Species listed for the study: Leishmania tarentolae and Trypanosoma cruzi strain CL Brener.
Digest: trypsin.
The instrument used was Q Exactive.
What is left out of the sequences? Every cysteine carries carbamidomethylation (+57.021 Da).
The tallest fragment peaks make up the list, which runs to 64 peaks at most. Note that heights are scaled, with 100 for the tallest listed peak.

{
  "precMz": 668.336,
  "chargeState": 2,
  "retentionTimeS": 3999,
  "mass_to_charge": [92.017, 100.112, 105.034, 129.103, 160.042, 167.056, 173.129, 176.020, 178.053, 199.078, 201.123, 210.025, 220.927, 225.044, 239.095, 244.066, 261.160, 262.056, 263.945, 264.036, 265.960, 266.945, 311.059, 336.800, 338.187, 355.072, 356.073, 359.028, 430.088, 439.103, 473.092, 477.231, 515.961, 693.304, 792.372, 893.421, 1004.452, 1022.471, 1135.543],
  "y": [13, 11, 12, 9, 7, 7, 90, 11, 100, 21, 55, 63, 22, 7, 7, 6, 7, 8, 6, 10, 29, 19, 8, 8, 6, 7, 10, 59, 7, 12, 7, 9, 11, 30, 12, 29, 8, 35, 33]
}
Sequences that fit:
1) TVIETVTDSENK - 0.99
Formula: C55H94N14O24
Calculated mass: 1334.6565 Da
Cleavages seen: 6 of 11
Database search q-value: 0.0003
Source protein: RRM domain-containing protein (Tc00.1047053508689.20, Q4CUG4)
Organism: Trypanosoma cruzi
Observed mass: 1334.657 Da
Residues the ladder does not order: T1-V2, T7-D8, S9-K12
Fragment matches:
| m/z | ion |
|---|---|
| 129.103 | y1-H2O |
| 173.129 | a2 |
| 201.123 | b2 |
| 477.231 | y4 |
| 693.304 | y6 |
| 792.372 | y7 |
| 893.421 | y8 |
| 1004.452 | y9-H2O |
| 1022.471 | y9 |
| 1135.543 | y10 |